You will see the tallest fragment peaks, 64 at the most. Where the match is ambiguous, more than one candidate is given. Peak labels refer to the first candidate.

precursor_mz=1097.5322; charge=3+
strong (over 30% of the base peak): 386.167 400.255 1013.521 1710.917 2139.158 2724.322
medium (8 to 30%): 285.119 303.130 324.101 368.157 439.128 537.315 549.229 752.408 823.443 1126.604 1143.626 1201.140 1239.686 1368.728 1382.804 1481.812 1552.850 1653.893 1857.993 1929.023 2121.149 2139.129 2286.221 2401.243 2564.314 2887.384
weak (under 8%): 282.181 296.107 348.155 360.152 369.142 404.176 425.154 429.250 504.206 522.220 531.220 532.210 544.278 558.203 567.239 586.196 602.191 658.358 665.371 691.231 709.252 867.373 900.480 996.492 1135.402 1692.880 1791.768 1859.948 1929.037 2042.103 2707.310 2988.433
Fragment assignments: y4 = 400.255; y5 = 537.315; y6 = 665.371; y7 = 752.408; y8 = 823.443; y9 = 1013.521; y10 = 1126.604; y11 = 1239.686; y12 = 1368.728; y13 = 1481.812; y14 = 1552.850; y15 = 1653.893; y16 = 1710.917; y17 = 1857.993; y18 = 1929.023; y19 = 2042.103; y20 = 2139.158; y21 = 2286.221; y21^2 = 1143.626; y22 = 2401.243; y22^2 = 1201.140; y23 = 2564.314; y24 = 2724.322; y25 = 2887.384; b3 = 303.130; b4 = 404.176; b5 = 567.239; y9-NH3 = 996.492; y20-H2O = 2121.149; y24-NH3 = 2707.310; b3-H2O = 285.119; b4-H2O = 386.167; b5-H2O = 549.229; b6-H2O = 709.252; b9-NH3 = 1135.402; b16-H2O = 1791.768; internal PLA = 282.181; internal YC(cam)-CO = 296.107; internal YC(cam) = 324.101; internal DFP = 360.152; internal FPLA = 429.250; internal C(cam)YD = 439.128; internal C(cam)YDF = 586.196; internal YC(cam)YD = 602.191
Suggested sequence: SNTTYC(cam)YDFPLAFGTALELLW(kyn)ASQHPGVK, probability 0.90
Modifications: carbamidomethylation on C6 and oxidation to kynurenine on W21
Chemical formula: C151H220N36O45S
Theoretical neutral mass: 3289.5754 Da
Error: -0.2 ppm
Share of listed intensity explained: 86%
Precursor neutral mass: 3289.575 Da

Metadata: Source organism: Arabidopsis thaliana. Sample details: strain: Col-0; material: root; treatment: biotin 150 µM, 1 h; extract: streptavidin pull-down of biotinylated proteins. Peptides were produced with trypsin as the protease. Which instrument? Q Exactive HF. Fragment peaks have been charge-reduced to 1+ wherever their charge could be determined.